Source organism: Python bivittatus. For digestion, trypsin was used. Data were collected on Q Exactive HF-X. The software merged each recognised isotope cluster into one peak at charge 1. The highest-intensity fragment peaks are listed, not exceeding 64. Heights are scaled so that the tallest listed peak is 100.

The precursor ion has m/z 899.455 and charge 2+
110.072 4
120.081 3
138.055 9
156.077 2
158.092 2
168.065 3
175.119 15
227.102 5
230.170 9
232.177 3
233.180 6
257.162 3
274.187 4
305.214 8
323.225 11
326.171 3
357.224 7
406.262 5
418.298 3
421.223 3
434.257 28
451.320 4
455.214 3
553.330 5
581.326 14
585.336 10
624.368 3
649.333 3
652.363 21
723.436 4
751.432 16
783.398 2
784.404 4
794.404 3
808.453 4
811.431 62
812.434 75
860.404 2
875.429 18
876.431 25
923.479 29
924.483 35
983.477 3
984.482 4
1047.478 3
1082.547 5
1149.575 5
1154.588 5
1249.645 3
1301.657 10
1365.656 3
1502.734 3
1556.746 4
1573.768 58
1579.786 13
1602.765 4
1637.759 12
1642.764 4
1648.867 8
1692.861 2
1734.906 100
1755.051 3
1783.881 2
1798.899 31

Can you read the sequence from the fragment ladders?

With a charge of 2+, the precursor at m/z 899.455 amounts to 1796.895 Da as a neutral molecule.

The y ions, taken from the C-terminus, build up from water plus a proton (19.018):
y1 175.119: +156.101 = R
y2 274.187: +99.068 = V
y3 421.223: +147.036 = M(+15.99)
y5 649.333: +228.110 = maybe D + L/I, or E + V, or M + P; order not shown
y7 875.429: +226.096 = maybe E + P; order not shown
y9 1047.478: +172.049 = maybe D + G; order not shown
Taking the last y ion from MH+ leaves 750.42 = an unread stretch

b series, N-terminal end first, starting from the mass of a proton (1.007):
b1 434.257: +433.250 = E with the terminal +304.21
b2 581.326: +147.069 = F
b3 652.363: +71.037 = A
b4 751.432: +99.069 = V
b5 808.453: +57.021 = G
b6 923.479: +115.026 = D
b8 1149.575: +226.096 = maybe E + P; order not shown

What the steps support is (tmtpro)-EFAVGD{226.096}{228.110}M(ox)VR; they leave the rest open.

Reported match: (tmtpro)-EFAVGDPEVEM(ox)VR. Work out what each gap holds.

PE weighs 226.095, for the gap of 226.096.
VE weighs 228.111, for the gap of 228.110.
Peptide mass: 1796.894 Da (calculated).

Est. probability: 0.99
Fragment assignments:
175.12: y1
274.19: y2
421.22: y3
649.33: y5
875.43: y7
1047.48: y9
434.26: b1
581.33: b2
652.36: b3
751.43: b4
808.45: b5
923.48: b6
1149.58: b8
158.09: y1-NH3
257.16: y2-NH3
357.22: y3-CH4SO
585.34: y5-CH4SO
811.43: y7-CH4SO
983.48: y9-CH4SO
1082.55: y10-CH4SO
406.26: a1
553.33: a2
624.37: a3
723.44: a4
326.17: PEV internal
455.21: PEVE internal
120.08: Imm-F
305.21: cleaved tag